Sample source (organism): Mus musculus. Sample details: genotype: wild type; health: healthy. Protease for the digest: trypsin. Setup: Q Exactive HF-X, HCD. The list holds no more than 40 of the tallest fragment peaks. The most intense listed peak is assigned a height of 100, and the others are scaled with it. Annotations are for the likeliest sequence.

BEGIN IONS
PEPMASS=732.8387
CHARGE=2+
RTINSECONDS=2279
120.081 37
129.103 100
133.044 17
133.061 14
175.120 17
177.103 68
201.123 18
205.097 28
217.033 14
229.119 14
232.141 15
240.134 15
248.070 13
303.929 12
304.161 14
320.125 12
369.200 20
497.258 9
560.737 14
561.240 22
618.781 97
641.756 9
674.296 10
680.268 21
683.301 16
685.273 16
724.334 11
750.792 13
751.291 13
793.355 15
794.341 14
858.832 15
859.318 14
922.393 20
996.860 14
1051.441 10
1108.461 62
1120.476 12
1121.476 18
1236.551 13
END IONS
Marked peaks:
y1	175.120
y2	304.161
y5	680.268
y6	793.355
y7	922.393
y8	1051.441
y9	1108.461
y10	1236.551
y10 2+	618.781
y11 2+	683.301
b2	229.119
y11-H2O 2+	674.296
a2	201.123
prec-NH3 2+	724.334
immonium C(cam)	133.044
Suggested sequence: VEKGEELSC(+57.02)EER
P(correct): 99%
Modifications: carbamidomethylation on C9
Calculated monoisotopic mass: 1463.6562 Da
Mass error: +4.5 ppm
Intensity explained: 40%
Bond coverage: 9 of 11
Taxon: Mus musculus
Order not fixed by the main ion series: S8-E10